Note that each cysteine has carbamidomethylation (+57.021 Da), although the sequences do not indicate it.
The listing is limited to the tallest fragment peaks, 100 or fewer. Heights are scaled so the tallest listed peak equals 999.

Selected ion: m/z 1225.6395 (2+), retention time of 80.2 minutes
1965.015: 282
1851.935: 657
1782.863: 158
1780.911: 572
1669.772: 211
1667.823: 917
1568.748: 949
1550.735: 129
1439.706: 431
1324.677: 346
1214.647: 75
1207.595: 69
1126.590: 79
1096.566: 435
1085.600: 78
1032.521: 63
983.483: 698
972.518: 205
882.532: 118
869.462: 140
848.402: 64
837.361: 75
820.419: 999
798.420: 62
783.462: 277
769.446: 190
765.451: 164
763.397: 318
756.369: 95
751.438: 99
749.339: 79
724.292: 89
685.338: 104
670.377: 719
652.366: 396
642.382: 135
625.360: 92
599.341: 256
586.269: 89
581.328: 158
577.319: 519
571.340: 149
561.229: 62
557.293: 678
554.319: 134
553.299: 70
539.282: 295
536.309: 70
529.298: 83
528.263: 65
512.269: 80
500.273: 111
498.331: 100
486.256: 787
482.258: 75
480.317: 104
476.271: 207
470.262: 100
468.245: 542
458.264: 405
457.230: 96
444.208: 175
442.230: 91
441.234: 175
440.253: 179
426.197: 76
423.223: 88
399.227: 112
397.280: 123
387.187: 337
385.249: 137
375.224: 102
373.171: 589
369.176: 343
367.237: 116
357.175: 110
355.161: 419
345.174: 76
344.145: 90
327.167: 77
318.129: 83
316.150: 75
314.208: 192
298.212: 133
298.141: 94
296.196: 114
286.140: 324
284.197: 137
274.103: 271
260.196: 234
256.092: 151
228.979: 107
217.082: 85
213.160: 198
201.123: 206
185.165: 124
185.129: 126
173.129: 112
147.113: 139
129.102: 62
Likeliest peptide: IGDTVIALVEDVELYGWTTDIK
Chance of being right: 0.99
Modifications: none
Formula: C112H176N24O37
Calculated monoisotopic mass: 2449.2628 Da
Error: +0.7 ppm
Matched intensity: 73%
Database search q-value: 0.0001
Neutral mass: 2449.264 Da
Order taken from the database: I1-D3, V12-E13
Fragment matches: y1 147.11, y2 260.20, y3 375.22, y4 476.27, y5 577.32, y6 763.40, y7 820.42, y8 983.48, y9 1096.57, y11 1324.68, y12 1439.71, y13 1568.75, y14 1667.82, y15 1780.91, y16 1851.94, y17 1965.02, b3 286.14, b4 387.19, b5 486.26, b6 599.34, b7 670.38, b8 783.46, b9 882.53, b11 1126.59, y1-H2O 129.10, y4-H2O 458.26, y10-H2O 1207.60, y13-H2O 1550.74, b4-H2O 369.18, b5-H2O 468.25, b6-H2O 581.33, b7-H2O 652.37, b8-H2O 765.45, a7 642.38, internal TV-CO 173.13, internal IA 185.13, internal VI-CO 185.17, internal TV 201.12, internal VI 213.16, internal DT 217.08, internal GDT-H2O 256.09, internal GDT 274.10, internal VIA 284.20, internal TVI-H2O 296.20, internal DTV-H2O 298.14, internal IAL 298.21, internal TVI 314.21, internal DTV 316.15, internal TTD 318.13, internal VED 344.15, internal GDTV 373.17, internal VIAL 397.28, internal LVED 457.23

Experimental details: Sample conditions: organism: Metallosphaera javensis; material: whole cells; treatment: none (host monoculture). The proteins were cleaved with trypsin. Which instrument and fragmentation? Orbitrap Exploris 480 and HCD.